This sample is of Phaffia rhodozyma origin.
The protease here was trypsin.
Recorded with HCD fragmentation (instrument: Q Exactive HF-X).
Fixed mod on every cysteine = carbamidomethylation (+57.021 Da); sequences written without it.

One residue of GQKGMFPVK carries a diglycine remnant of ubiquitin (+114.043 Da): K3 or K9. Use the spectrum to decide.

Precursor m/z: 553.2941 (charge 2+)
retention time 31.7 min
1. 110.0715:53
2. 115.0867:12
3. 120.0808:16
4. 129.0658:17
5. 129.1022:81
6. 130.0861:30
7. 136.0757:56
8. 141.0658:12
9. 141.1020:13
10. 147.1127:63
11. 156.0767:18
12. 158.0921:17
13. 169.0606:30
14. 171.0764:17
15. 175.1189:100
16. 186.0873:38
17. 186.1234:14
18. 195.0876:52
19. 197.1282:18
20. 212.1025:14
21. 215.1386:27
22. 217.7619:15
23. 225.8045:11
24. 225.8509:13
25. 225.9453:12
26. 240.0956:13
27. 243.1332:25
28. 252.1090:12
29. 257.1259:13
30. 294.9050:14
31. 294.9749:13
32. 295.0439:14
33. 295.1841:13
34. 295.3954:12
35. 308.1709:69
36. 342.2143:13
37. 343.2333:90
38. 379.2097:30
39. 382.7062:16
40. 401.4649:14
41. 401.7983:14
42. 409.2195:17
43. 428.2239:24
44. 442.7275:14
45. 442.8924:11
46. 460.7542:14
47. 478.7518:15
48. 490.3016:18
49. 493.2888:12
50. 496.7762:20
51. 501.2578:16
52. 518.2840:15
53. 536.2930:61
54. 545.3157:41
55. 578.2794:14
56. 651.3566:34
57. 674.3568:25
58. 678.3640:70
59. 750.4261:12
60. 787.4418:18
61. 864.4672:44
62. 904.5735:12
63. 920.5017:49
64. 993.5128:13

The location is K3: GQK[GG]GMFPVK. Judged by y1 at 147.1127, y3 at 343.2333 and y6 at 678.3640, the fit is to K3 and not to K9.

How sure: 99%
Explained peaks: 147.1127 -> y1 | 343.2333 -> y3 | 490.3016 -> y4 | 678.3640 -> y6 | 920.5017 -> y7 | 460.7542 -> y7²⁺ | 186.0873 -> b2 | 428.2239 -> b3 | 129.1022 -> y1-H2O | 130.0861 -> y1-NH3 | 169.0606 -> b2-NH3 | 158.0921 -> a2 | 578.2794 -> int(K[GG]GMF) | 120.0808 -> immonium F